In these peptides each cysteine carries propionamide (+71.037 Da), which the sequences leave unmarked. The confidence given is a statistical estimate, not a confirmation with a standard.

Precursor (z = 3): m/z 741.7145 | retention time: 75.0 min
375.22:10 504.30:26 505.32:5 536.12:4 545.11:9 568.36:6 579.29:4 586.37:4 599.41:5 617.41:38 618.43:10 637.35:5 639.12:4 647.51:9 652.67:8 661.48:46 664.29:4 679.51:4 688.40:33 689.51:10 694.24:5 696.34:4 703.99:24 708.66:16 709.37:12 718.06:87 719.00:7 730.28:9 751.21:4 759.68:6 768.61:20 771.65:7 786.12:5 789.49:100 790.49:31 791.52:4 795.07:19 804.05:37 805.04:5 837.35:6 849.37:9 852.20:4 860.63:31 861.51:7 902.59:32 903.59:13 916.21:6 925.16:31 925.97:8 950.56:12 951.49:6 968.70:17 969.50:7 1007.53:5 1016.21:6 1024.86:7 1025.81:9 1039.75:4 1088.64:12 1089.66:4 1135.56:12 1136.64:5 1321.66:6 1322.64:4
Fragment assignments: 375.22 (y3 +SIR) | 504.30 (y4 +E) | 617.41 (y5 +I) | 688.40 (y6 +A) | 789.49 (y7 +T) | 902.59 (y8 +I) | 1088.64 (y9 +W) | 545.11 (y9++) | 637.35 (y11++ +GQ) | 579.29 (b5) | 837.35 (b7 +EE) | 950.56 (b8 +L) | 1007.53 (b9 +G) | 1135.56 (b10 +Q) | 568.36 (b10++) | 1321.66 (b11 +W) | 661.48 (b11++) | 718.06 (b12++ +I) | 768.61 (b13++ +T) | 804.05 (b14++ +A) | 860.63 (b15++ +I) | 925.16 (b16++ +E) | 968.70 (b17++ +S) | 599.41 (y5-H2O) | 795.07 (b14-H2O++) | 505.32 (y4 13C) | 618.43 (y5 13C) | 689.51 (y6 13C) | 790.49 (y7 13C) | 903.59 (y8 13C) | 951.49 (b8 13C) | 1089.66 (y9 13C) | 1136.64 (b10 13C) | 1322.64 (b11 13C)
First choice: SAKYEEELGQWITAIESIR
Match confidence: 0.99
Runners-up: -
Modified residues: none
Matched intensity: 77%
Observed mass: 2222.122 Da
Stretches of unproven order: S1-E5, I18-R19

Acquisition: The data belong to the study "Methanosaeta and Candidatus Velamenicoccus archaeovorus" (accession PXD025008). The proteins had been digested by trypsin. Precursors were fragmented using CID; instrument: LTQ Orbitrap Velos. Fragments were measured at unit resolution, so match them within 0.5 m/z.